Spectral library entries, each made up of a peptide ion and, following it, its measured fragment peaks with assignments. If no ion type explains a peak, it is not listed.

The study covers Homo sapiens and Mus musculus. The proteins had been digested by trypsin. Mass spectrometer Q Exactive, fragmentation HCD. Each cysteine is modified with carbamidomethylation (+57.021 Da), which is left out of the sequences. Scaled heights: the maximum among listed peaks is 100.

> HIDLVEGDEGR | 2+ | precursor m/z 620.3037
86.097,"15" Imm-L/I
88.040,"1" Imm-D
102.056,"5" Imm-E
110.072,"88" Imm-H
112.087,"1" Imm-R-17
158.093,"3" y1-17
173.056,"2" int GD
175.120,"7" y1
215.114,"1" y2-17
217.082,"8" int DE-28
223.156,"100" a2
227.067,"14" int DE-18
229.118,"1" int ID
232.141,"15" y2
245.077,"22" int DE
251.151,"50" b2
302.100,"3" int EGD
342.204,"1" int IDL
348.167,"10" b3-18
361.184,"28" y3
366.178,"16" b3
451.267,"3" a4
479.264,"8" b4
533.232,"14" y5
550.337,"1" a5
578.334,"5" b5
611.293,"1" precursor-18^2
611.787,"3" precursor-17^2
644.263,"1" y6-18
662.273,"14" y6
707.371,"1" b6
761.343,"15" y7
874.430,"22" y8
879.418,"3" b8
972.436,"4" y9-17
989.456,"86" y9
1102.541,"26" y10
Match confidence: firm

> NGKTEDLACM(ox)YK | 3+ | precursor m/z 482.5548
102.056,"10" Imm-E
129.103,"71" y1-18
130.087,"14" y1-17
133.044,"11" Imm-C(cam)
136.076,"19" Imm-Y
147.113,"17" y1
186.124,"17" int GK
203.104,"5" int TE-28
231.098,"8" int TE
232.076,"10" int AC
277.127,"4" y4-64^2
282.158,"6" b3-18
283.141,"28" b3-17
292.166,"5" y2-18
300.169,"10" b3
308.074,"18" int CM(ox)
309.125,"12" y4^2
310.177,"33" y2
312.644,"5" y5-64^2
323.145,"6" b6^2
328.115,"4" int TED-18
344.644,"16" y5^2
346.124,"22" int TED
379.111,"7" int ACM(ox)
384.189,"9" b4-17
393.216,"18" y3-64
401.220,"9" b4
457.212,"29" y3
471.137,"5" int CM(ox)Y
474.220,"9" int KTED
495.217,"6" b9^2
513.232,"8" b5-17
530.259,"9" b5
553.245,"83" y4-64
600.214,"8" y4-17
617.244,"100" y4
624.283,"77" y5-64
627.273,"11" b6-18
628.259,"19" b6-17
634.308,"4" y11-64^2
645.285,"81" b6
666.307,"4" y11^2
688.281,"87" y5
737.366,"9" y6-64
740.363,"6" b7-18
741.349,"6" b7-17
758.368,"18" b7
801.368,"9" y6
852.391,"5" y7-64
916.392,"6" y7
1082.483,"5" y9-64
1146.481,"6" y9
Match confidence: firm

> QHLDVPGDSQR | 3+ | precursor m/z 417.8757
88.040,"5" Imm-D
101.072,"9" a1
110.072,"28" Imm-H
112.088,"6" Imm-R-17
127.087,"8" int PG-28
155.082,"11" int PG
158.093,"4" y1-17
175.120,"31" y1
197.129,"7" int VP
216.099,"4" int SQ
248.115,"15" b2-18
249.099,"41" b2-17
251.151,"4" int HL
266.126,"12" b2
270.108,"7" int PGD
286.152,"4" y2-17
303.179,"8" y2
321.154,"4" y6-18^2
330.160,"65" y6^2
361.197,"7" b3-18
362.182,"11" b3-17
366.178,"6" int HLD
379.211,"8" b3
390.211,"52" y3
465.250,"4" int HLDV
476.226,"46" b4-18
477.211,"64" b4-17
494.236,"23" b4
505.237,"28" y4
544.253,"4" y5-18
562.260,"100" y5
575.295,"10" b5-18
576.285,"10" b5-17
593.307,"22" b5
642.291,"4" y6-17
659.313,"43" y6
Match confidence: firm

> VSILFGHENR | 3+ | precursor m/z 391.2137
84.045,"9" Imm-E-18
86.097,"100" Imm-L/I
102.056,"5" Imm-E
110.072,"9" Imm-H
112.088,"4" Imm-R-17
120.081,"33" Imm-F
158.092,"4" y1-17
159.113,"11" a2
175.120,"27" y1
187.109,"6" b2
278.136,"8" y4^2
289.162,"7" y2
306.646,"9" y5^2
314.208,"4" int SIL
374.242,"2" int ILF
380.180,"17" y6^2
418.202,"6" y3
436.723,"10" y7^2
493.266,"3" y8^2
536.782,"3" y9^2
555.266,"6" y4
612.286,"23" y5
759.354,"24" y6
872.438,"14" y7
Match confidence: firm